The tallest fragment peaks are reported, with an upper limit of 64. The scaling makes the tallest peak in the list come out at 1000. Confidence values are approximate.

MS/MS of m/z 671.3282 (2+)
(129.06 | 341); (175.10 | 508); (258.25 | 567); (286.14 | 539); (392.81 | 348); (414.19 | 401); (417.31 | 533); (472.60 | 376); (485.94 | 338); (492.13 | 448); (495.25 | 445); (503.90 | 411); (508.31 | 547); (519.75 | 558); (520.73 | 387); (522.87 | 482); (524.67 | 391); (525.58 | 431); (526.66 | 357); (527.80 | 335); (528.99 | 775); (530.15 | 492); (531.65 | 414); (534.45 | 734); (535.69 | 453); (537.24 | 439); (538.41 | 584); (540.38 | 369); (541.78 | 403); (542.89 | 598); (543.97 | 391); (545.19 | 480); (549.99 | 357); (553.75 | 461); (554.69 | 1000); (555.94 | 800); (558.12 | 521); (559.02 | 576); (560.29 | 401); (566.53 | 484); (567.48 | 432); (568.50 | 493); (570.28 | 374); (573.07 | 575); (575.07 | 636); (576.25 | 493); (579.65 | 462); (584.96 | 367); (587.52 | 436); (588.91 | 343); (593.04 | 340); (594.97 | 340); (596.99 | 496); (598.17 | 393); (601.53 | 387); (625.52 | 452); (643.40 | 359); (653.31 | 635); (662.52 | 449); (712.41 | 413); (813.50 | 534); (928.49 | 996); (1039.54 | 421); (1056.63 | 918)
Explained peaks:
175.10,y1 +R
417.31,y3 +LE
625.52,y5 +AH
712.41,y6 +S
813.50,y7 +T
928.49,y8 +D
1056.63,y9 +Q
286.14,b2 +K(fo)E
414.19,b3 +Q
129.06,a1
258.25,a2
662.52,p-H2O++
Match: K(fo)EQDTSAHLER
Reliability: 90%
Mods: formylation on K1
Formula: C54H88N18O22
Monoisotopic mass: 1340.6321 Da
Backbone bonds with an ion: 7 of 10
Observed mass: 1340.642 Da

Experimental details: Taxon: Homo sapiens. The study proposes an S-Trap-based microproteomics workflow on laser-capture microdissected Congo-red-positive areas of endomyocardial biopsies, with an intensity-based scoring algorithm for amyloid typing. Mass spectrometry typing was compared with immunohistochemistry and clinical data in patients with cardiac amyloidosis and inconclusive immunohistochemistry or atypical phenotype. Recorded for this sample: material: endomyocardial biopsy, amyloid-rich microdissected area; clinical group: cardiac amyloidosis; extract: S-Trap tryptic digest. Digestion of the proteins employed trypsin. Instrument: Orbitrap Fusion, HCD. The fragment scans are low resolution (about ±0.5 m/z).